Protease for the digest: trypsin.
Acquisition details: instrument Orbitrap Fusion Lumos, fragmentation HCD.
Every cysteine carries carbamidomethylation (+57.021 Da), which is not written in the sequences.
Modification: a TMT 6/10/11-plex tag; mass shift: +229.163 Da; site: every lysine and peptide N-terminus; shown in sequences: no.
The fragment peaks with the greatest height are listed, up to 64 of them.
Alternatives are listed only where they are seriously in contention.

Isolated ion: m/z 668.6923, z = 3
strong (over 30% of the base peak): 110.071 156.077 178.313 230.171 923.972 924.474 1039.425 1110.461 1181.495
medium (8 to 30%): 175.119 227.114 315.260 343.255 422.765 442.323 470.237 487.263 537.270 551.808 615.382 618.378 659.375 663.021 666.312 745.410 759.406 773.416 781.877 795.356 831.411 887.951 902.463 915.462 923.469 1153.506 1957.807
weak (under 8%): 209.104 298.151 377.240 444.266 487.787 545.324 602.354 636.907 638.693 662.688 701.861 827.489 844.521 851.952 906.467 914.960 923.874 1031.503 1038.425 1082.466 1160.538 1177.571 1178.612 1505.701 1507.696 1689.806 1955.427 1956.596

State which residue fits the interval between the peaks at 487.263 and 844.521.
Observed 357.258, residue mass 357.258, matched to lysine (K) with a TMT 6/10/11-plex tag.

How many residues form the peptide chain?
Peptide length = 13 residues.

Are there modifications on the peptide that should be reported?
No modification to report.

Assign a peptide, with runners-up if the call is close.
IVCGNEEEKPSQR
Certainty: 99%

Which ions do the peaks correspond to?
m/z 175.12: y1
m/z 230.17: intact tag
m/z 315.26: a1
m/z 343.26: b1
m/z 422.77: y5^2+
m/z 442.32: b2
m/z 470.24: y4-17
m/z 487.26: y4
m/z 551.81: y7^2+
m/z 602.35: b3
m/z 659.38: b4
m/z 662.69: prec-18^3+
m/z 663.02: prec-17^3+
m/z 701.86: y10^2+
m/z 759.41: b9^2+
m/z 773.42: b5
m/z 781.88: y11^2+
m/z 827.49: y5-17
m/z 831.41: y12^2+
m/z 844.52: y5
m/z 902.46: b6
m/z 906.47: b12-18^2+
m/z 1031.50: b7
m/z 1160.54: b8
Likely interfering peptide: FCEEEDAAH (2+), giving y1 156.08, y2 227.11, y3 298.15, b2 537.27, b3 666.31, b4 795.36, b6 1039.43, b7 1110.46, b8 1181.50